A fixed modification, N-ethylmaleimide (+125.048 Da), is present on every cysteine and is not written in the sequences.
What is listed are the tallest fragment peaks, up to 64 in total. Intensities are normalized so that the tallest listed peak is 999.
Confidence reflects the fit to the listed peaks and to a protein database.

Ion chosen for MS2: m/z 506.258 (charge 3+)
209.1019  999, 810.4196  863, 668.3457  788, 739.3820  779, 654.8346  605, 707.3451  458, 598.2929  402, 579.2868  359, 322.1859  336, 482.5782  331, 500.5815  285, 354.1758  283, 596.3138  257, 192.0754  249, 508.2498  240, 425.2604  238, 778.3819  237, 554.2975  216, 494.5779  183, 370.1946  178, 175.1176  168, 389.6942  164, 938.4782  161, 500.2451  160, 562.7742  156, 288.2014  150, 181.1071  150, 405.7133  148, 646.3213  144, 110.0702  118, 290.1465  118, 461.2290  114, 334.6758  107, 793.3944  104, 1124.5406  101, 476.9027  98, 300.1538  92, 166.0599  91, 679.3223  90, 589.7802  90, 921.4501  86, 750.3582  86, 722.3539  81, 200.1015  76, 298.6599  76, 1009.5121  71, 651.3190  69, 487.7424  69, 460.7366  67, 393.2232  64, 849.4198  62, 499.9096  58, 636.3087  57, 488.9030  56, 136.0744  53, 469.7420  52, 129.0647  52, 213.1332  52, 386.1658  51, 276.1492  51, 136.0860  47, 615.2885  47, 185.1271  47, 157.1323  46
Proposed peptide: AHLADAQAANEHLR, probability 99%
Calculated monoisotopic mass: 1515.7542 Da; Bond coverage: 13 of 13
Identified fragments:
  175.1176 y1
  288.2014 y2
  425.2604 y3
  213.1332 y3(2+)
  554.2975 y4
  668.3457 y5
  334.6758 y5(2+)
  739.3820 y6
  370.1946 y6(2+)
  810.4196 y7
  405.7133 y7(2+)
  938.4782 y8
  469.7420 y8(2+)
  1009.5121 y9
  1124.5406 y10
  562.7742 y10(2+)
  598.2929 y11(2+)
  654.8346 y12(2+)
  482.5782 y13(3+)
  209.1019 b2
  322.1859 b3
  393.2232 b4
  508.2498 b5
  579.2868 b6
  290.1465 b6(2+)
  707.3451 b7
  354.1758 b7(2+)
  778.3819 b8
  389.6942 b8(2+)
  849.4198 b9
  615.2885 b12(2+)
  651.3190 y5-NH3
  722.3539 y6-NH3
  793.3944 y7-NH3
  921.4501 y8-NH3
  460.7366 y8-H2O(2+)
  461.2290 y8-NH3(2+)
  589.7802 y11-NH3(2+)
  646.3213 y12-NH3(2+)
  181.1071 a2
  500.5815 precursor-NH3(3+)
  157.1323 internal-LA-CO
  185.1271 internal-LA
  200.1015 internal-AQ
  300.1538 internal-LAD
  386.1658 internal-ADAQ
  110.0702 imm H

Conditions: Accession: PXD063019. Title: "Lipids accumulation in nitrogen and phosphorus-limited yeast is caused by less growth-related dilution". The study's record names Yarrowia lipolytica and Rhodotorula toruloides. Conditions of this sample: strain: IFO0880; material: cells; method: label-free data-dependent acquisition, Orbitrap Fusion Lumos. Peptides were generated by digestion with trypsin. The experiment used HCD for fragmentation.